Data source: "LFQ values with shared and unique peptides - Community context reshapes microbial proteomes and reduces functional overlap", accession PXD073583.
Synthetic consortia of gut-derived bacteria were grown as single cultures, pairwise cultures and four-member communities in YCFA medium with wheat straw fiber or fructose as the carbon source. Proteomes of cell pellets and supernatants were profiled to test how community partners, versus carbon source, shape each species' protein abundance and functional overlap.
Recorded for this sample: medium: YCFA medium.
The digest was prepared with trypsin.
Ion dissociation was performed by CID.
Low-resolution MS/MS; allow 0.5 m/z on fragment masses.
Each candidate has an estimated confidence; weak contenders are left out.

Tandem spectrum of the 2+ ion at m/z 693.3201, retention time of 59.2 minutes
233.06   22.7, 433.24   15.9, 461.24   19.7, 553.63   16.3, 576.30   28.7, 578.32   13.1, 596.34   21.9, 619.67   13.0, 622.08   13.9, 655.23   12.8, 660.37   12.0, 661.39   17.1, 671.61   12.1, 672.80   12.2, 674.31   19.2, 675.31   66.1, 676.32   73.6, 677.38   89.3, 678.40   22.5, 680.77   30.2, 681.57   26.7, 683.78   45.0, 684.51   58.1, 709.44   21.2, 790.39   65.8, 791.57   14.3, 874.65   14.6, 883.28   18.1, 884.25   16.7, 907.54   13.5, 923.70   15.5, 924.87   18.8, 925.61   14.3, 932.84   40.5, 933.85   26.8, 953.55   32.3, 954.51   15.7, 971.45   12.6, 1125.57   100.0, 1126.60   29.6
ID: FIGDYLTN[Deamidated]GDGGR (prob. 98%)
Modifications: deamidation on N8
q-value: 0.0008
Precursor neutral mass: 1384.626 Da
Assignments: [(461.24, "y5"), (576.30, "y6"), (677.38, "y7"), (790.39, "y8"), (953.55, "y9"), (1125.57, "y11"), (433.24, "b4"), (596.34, "b5"), (709.44, "b6"), (925.61, "b8"), (660.37, "y7-NH3"), (578.32, "b5-H2O"), (907.54, "b8-H2O"), (684.51, "precursor-H2O++"), (678.40, "y7 isotope"), (791.57, "y8 isotope"), (954.51, "y9 isotope"), (1126.60, "y11 isotope")]